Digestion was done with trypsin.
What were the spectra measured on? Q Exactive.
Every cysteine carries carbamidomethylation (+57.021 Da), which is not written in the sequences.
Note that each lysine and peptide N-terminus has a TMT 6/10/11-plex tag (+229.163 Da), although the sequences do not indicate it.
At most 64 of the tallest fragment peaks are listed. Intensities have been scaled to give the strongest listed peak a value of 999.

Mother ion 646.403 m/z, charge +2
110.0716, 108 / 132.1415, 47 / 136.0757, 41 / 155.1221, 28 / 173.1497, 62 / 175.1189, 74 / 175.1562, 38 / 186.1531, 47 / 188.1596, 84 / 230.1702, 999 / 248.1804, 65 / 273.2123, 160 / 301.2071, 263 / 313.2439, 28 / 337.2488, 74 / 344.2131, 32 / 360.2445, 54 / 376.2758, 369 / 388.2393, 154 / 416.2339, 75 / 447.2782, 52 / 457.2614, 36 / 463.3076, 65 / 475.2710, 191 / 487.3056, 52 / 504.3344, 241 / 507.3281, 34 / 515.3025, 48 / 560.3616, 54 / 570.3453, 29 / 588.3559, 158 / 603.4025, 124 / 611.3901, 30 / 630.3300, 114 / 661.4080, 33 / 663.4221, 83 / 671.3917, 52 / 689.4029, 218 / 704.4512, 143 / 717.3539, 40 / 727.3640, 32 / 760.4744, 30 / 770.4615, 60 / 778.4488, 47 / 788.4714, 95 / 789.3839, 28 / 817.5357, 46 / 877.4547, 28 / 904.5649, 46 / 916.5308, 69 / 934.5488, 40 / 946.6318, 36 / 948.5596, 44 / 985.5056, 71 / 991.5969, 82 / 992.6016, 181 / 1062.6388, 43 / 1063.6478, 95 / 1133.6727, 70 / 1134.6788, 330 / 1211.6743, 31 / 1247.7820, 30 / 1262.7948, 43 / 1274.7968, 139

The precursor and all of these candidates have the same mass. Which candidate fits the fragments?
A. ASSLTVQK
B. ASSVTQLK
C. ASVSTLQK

Candidate A: ASSLTVQK.

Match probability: 0.99
Peak labels: {"376.2758": "y1", "504.3344": "y2", "603.4025": "y3", "704.4512": "y4", "817.5357": "y5", "904.5649": "y6", "991.5969": "y7", "301.2071": "b1", "388.2393": "b2", "475.2710": "b3", "588.3559": "b4", "689.4029": "b5", "788.4714": "b6", "916.5308": "b7", "487.3056": "y2-NH3", "344.2131": "y4-NH3++", "457.2614": "b3-H2O", "570.3453": "b4-H2O", "671.3917": "b5-H2O", "770.4615": "b6-H2O", "273.2123": "a1", "360.2445": "a2", "447.2782": "a3", "560.3616": "a4", "661.4080": "a5", "760.4744": "a6", "230.1702": "tag ion"}